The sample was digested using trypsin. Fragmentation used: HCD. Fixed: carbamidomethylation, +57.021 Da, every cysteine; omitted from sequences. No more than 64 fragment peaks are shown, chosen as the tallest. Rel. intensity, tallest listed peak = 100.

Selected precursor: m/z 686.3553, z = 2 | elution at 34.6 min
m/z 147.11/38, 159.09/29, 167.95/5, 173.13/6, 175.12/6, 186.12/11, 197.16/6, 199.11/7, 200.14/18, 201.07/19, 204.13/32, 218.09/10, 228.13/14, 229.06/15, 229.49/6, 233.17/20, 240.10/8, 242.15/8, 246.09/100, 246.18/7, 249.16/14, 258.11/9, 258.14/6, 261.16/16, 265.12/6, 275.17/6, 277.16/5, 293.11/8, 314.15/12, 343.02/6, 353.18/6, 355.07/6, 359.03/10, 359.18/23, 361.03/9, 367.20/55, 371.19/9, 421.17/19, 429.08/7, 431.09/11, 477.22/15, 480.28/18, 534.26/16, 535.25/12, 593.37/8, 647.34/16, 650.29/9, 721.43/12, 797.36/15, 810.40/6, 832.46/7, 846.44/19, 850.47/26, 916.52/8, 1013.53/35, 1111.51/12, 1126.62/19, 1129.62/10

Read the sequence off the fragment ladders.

A neutral mass of 1370.696 Da follows from the precursor at m/z 686.3553 with charge 2+.

From a start of water plus a proton (19.018), the y ions read from the C-terminal end:
y1 147.11: +128.09 = K
y2 204.13: +57.02 = G
y3 367.20: +163.07 = Y
y4 480.28: +113.08 = L/I
y5 593.37: +113.09 = L/I
y6 721.43: +128.06 = Q
y7 850.47: +129.04 = E
y8 1013.53: +163.06 = Y
y9 1126.62: +113.09 = L/I
End of the y ladder to MH+: 245.08 = possibly M + N (order not shown)

b series | from N-terminus | start H+ (1.007):
b2 246.09: +245.08 = possibly M + N (order not shown)
b3 359.18: +113.09 = L/I

Putting the steps together: [245.08 Da]LYEQLLYGK. This is not a full sequence. I and L are not distinguished.

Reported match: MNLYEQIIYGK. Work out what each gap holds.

The gap of 245.08 is MN, calculated 245.083.
Whole peptide: calculated 1370.690 Da, measured 1370.696.

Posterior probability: 99%
Fragment ions: y1 = 147.11 | y2 = 204.13 | y3 = 367.20 | y4 = 480.28 | y5 = 593.37 | y6 = 721.43 | y7 = 850.47 | y8 = 1013.53 | y9 = 1126.62 | b2 = 246.09 | b3 = 359.18 | y2-H2O = 186.12 | y7-H2O = 832.46 | b2-NH3 = 229.06 | a2 = 218.09 | internal NL-CO = 200.14 | internal NL = 228.13 | internal EQ-H2O = 240.10 | internal QI = 242.15 | internal LY-CO = 249.16 | internal EQ = 258.11 | internal YE-CO = 265.12 | internal LY = 277.16 | internal YE = 293.11 | internal EQI-H2O = 353.18 | internal EQI = 371.19 | internal YEQ = 421.17 | internal LYEQ = 534.26